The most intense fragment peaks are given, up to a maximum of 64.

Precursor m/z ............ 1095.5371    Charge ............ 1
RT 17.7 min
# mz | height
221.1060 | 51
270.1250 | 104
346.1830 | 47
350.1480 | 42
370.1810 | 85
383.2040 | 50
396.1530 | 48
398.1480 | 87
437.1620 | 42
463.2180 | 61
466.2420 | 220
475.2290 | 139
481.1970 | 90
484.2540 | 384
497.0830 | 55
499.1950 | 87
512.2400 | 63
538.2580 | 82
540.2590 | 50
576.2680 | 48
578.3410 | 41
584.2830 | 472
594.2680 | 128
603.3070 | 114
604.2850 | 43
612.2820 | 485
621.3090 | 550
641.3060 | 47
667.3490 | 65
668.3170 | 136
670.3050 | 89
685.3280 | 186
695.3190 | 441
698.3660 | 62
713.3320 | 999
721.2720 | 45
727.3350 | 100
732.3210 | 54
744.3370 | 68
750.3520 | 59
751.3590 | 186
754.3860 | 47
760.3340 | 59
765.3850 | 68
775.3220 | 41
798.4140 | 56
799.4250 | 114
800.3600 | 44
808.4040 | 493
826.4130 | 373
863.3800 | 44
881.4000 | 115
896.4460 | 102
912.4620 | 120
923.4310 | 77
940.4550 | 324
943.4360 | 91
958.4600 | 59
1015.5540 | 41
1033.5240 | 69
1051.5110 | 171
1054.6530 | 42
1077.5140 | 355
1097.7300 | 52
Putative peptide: TIMEHTLNH
Posterior probability: 99%
Mods: none
Elemental formula: C46H74N14O15S
Precursor mass error: +10.9 ppm
Intensity explained: 72%
Bonds covered: 7 of 8
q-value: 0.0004
Observed mass: 1094.530 Da
Peak labels: 270.1250: y2, 346.1830: b3, 383.2040: y3, 398.1480: int(MEH), 466.2420: y4-H2O, 475.2290: b4, 484.2540: y4, 499.1950: int(MEHT), 584.2830: a5, 594.2680: b5-H2O, 603.3070: y5-H2O, 604.2850: y5-NH3, 612.2820: b5, 621.3090: y5, 685.3280: a6, 695.3190: b6-H2O, 713.3320: b6, 750.3520: y6, 798.4140: a7, 808.4040: b7-H2O, 826.4130: b7, 863.3800: y7-H2O, 881.4000: y7, 912.4620: a8, 923.4310: b8-NH3, 940.4550: b8, 1077.5140: parent-H2O

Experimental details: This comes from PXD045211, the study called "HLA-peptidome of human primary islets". Taxon: Homo sapiens. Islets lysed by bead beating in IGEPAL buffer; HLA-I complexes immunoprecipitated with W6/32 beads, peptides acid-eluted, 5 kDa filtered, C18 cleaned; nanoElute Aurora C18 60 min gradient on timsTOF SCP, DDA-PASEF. Experimental condition: material: pancreatic islets; clinical group: non-diabetic donor; treatment: none (untreated); extract: HLA class I-bound peptides (W6/32 immunoprecipitation). The workflow contained no protease digestion step. Acquisition was done on timsTOF SCP.